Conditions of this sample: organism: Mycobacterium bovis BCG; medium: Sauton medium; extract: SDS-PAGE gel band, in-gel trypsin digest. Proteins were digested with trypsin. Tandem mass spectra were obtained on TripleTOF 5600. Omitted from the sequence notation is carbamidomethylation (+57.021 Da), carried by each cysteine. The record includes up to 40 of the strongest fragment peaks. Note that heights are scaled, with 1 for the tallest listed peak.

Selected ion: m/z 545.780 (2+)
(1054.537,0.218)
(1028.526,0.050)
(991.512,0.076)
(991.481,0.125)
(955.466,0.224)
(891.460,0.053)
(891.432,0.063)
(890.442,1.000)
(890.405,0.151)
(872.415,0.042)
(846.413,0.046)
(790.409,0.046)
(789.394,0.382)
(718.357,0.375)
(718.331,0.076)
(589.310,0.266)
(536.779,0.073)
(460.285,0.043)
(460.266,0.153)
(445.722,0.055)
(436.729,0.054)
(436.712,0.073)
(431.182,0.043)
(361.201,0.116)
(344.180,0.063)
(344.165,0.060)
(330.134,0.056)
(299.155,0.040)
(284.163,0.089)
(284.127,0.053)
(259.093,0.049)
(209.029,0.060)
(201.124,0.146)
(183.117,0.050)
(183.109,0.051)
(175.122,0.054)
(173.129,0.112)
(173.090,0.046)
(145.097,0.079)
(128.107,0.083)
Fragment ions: 173.129 = a2, 175.122 = y1, 201.124 = b2, 259.093 = internal-EE, 284.163 = b3-H2O, 330.134 = internal-AEE, 344.165 = y2-NH3, 361.201 = y2, 436.712 = y7-H2O^2, 445.722 = y7^2, 460.266 = y3, 536.779 = prec-H2O^2, 589.310 = y4, 718.357 = y5, 789.394 = y6, 872.415 = y7-H2O, 890.442 = y7, 991.481 = y8
Matches: {"VTTAEEVWR": "firm, 99%"}
Modified residues: none | Elemental formula: C48H75N13O16 | Matched intensity: 66% | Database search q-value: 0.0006 | Stretches of unproven order: none